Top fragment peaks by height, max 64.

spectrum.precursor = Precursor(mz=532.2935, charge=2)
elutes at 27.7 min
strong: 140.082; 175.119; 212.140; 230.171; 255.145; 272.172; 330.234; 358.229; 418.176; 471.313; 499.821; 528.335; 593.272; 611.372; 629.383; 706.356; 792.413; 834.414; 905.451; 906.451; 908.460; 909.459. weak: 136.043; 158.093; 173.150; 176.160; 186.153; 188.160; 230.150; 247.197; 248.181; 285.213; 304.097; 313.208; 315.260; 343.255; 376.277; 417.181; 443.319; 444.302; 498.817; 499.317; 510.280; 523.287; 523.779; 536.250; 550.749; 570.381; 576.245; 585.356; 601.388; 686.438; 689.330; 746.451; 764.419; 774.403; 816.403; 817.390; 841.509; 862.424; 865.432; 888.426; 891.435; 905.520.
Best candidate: [TMT6plex]-QLGTM[Dioxidation]PR - 90%
Formula: C41[13C]4H79N12[15N]O14S; Theoretical neutral mass: 1062.5695 Da; Share of listed intensity explained: 53%; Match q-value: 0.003; Protein: Glial fibrillary acidic protein (Gfap, P03995); Protein's organism: Mus musculus; Residues the ladder does not order: none
Peak labels: 230.171 intact tag, 255.145 y2-NH3+, 358.229 b1+, 706.356 y6+, 629.383 b4+, 792.413 b5+, 330.234 a1+, 611.372 b4-H2O+, 272.172 y2+, 593.272 y5+, 471.313 b2+, 528.335 b3+, 175.119 y1+, 418.176 y3-NH3+, 158.093 y1-NH3+, 764.419 a5+, 601.388 a4+, 689.330 y6-NH3+, 523.779 precursor-NH3++, 576.245 y5-NH3+, 443.319 a2+, 523.287 precursor-H2O++, 774.403 b5-H2O+, 536.250 y4+

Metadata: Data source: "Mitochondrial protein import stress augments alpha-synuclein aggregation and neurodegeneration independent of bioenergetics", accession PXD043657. The biological source of the sample is Mus musculus. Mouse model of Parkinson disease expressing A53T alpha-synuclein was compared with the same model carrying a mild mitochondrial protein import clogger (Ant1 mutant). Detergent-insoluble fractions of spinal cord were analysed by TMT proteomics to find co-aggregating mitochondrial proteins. Peptides were generated by digestion with trypsin. Run on Orbitrap Fusion Lumos.